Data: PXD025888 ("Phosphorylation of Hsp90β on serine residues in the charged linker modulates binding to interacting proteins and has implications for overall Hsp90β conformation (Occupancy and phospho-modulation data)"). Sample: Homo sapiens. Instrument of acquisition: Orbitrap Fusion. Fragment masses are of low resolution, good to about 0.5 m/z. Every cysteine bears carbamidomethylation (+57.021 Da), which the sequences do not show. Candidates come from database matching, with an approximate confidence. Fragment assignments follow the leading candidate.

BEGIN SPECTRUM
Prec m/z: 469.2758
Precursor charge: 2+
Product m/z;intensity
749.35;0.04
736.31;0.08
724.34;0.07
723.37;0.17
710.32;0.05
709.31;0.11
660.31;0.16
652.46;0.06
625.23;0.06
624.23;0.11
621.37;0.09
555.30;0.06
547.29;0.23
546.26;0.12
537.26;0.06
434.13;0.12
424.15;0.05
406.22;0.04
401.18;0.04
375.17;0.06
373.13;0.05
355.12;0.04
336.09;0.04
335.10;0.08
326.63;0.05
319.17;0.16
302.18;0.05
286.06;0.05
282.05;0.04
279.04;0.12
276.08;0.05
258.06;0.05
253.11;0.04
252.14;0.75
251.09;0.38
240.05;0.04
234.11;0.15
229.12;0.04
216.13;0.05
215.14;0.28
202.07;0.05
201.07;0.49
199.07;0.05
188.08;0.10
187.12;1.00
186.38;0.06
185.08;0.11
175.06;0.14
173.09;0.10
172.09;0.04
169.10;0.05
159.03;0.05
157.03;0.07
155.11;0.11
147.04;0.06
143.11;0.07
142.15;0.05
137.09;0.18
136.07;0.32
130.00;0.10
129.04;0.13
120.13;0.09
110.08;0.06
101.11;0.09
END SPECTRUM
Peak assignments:
m/z 155.11: y1 +K[+8.0142]
m/z 252.14: y2 +P
m/z 424.15: y4 +GD
m/z 537.26: y5 +I
m/z 624.23: y6 +S
m/z 723.37: y7 +V
m/z 215.14: b2 +TI
m/z 401.18: b4 +VS
m/z 234.11: y2-H2O
m/z 406.22: y4-H2O
m/z 187.12: a2
m/z 724.34: y7+i
Best candidate: TIVSIGDPK[+8.0142] (secure)
Modifications: a heavy SILAC label on K9; Precursor mass error: -0.1 ppm; Cleavages seen: 6 of 8; Protein match: Serine/threonine-protein kinase PAK 2 (PAK2, Q13177); Location: 238-246; Measured neutral mass: 936.537 Da